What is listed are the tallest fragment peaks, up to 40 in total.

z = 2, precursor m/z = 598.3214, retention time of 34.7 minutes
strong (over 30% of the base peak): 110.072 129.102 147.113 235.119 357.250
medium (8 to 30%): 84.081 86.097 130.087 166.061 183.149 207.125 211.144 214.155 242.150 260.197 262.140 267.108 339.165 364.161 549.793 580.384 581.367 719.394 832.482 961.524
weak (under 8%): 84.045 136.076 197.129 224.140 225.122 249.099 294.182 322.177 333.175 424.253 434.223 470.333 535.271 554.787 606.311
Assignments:
b2+ 235.119
y1+ 147.113
H immonium 110.072
y1-H2O+ 129.102
y10++ 549.793
K-NH3 immonium 84.081
y9+ 961.524
y1-NH3+ 130.087
L/I immonium 86.097
y2+ 262.140
y8+ 832.482
b3+ 364.161
a2+ 207.125
internal HE 267.108
y7+ 719.394
y4+ 434.223
y5+ 535.271
y6+ 606.311
y3+ 333.175
internal HE-H2O 249.099
E-H2O immonium 84.045
Sequences that fit:
#1 PHEILATTADK - confident
PTMs: none
Calculated mass: 1194.6245 Da
Explained intensity: 53%
Bond coverage: 10 of 10
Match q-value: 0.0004
Protein: PhosphoLipase A2 Group (plag-15, Q21515)
Organism: Caenorhabditis elegans

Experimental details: Species in the dataset: Caenorhabditis elegans and Homo sapiens. The study examines how metazoan cells clear proteins made by stop codon readthrough into the 3′UTR, involving the BAG6 chaperone complex and the ribosome collision sensor GCN1. Proteomics covers affinity pull-downs (GFP-Trap interactome and mRNA pull-down of a YFP reporter) from C. elegans and samples from human HEK293 cells. Proteins were cut into peptides with trypsin. Mass spectrometer Q Exactive HF, fragmentation HCD.